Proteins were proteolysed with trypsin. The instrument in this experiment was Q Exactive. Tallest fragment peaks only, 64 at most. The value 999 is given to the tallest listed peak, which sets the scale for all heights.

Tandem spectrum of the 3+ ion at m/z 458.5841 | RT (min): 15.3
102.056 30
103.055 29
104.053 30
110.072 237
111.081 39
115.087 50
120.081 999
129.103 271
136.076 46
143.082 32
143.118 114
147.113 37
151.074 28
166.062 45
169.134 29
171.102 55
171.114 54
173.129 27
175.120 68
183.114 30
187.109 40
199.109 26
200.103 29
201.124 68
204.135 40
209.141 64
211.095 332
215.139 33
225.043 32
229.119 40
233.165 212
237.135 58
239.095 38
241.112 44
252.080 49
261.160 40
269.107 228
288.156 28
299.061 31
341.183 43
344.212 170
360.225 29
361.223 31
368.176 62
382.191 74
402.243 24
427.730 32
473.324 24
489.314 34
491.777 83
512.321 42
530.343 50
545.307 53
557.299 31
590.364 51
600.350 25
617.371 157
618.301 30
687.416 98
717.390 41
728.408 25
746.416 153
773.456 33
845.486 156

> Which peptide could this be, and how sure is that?
  FLMHVESGGLRK (confidence 0.99)

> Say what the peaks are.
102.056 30 imm. E
103.055 29 ?
104.053 30 imm. M
110.072 237 imm. H
111.081 39 ?
115.087 50 ?
120.081 999 imm. F
129.103 271 y_1-H2O
136.076 46 ?
143.082 32 ?
143.118 114 int(GL-CO)
147.113 37 y_1
151.074 28 ?
166.062 45 ?
169.134 29 ?
171.102 55 ?
171.114 54 int(GL)
173.129 27 ?
175.120 68 ?
183.114 30 ?
187.109 40 ?
199.109 26 ?
200.103 29 ?
201.124 68 int(VE-CO)
204.135 40 ?
209.141 64 int(HV-CO)
211.095 332 ?
215.139 33 ?
225.043 32 ?
229.119 40 int(VE)
233.165 212 a_2
237.135 58 int(HV)
239.095 38 ?
241.112 44 int(MH-CO)
252.080 49 ?
261.160 40 b_2
269.107 228 int(MH)
288.156 28 ?
299.061 31 ?
341.183 43 ?
344.212 170 ?
360.225 29 ?
361.223 31 ?
368.176 62 int(MHV)
382.191 74 int(LMH)
402.243 24 ?
427.730 32 ?
473.324 24 y_4
489.314 34 ?
491.777 83 y_9^2+
512.321 42 ?
530.343 50 y_5
545.307 53 ?
557.299 31 y_10^2+
590.364 51 ?
600.350 25 y_6-NH3
617.371 157 y_6
618.301 30 ?
687.416 98 ?
717.390 41 ?
728.408 25 y_7-H2O
746.416 153 y_7
773.456 33 ?
845.486 156 y_8

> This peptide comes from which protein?
Lipoprotein (NITMOv2_4581, A0A0K2GJC6), residues 186 to 197.

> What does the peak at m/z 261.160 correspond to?
At m/z 261.160 the ion is b_2, which denotes the first 2 residues (FL), charge 1+.

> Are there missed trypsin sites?
1 left uncut: after R11.

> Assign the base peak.
The signal at m/z 120.081 is annotated imm. F: the immonium ion of phenylalanine.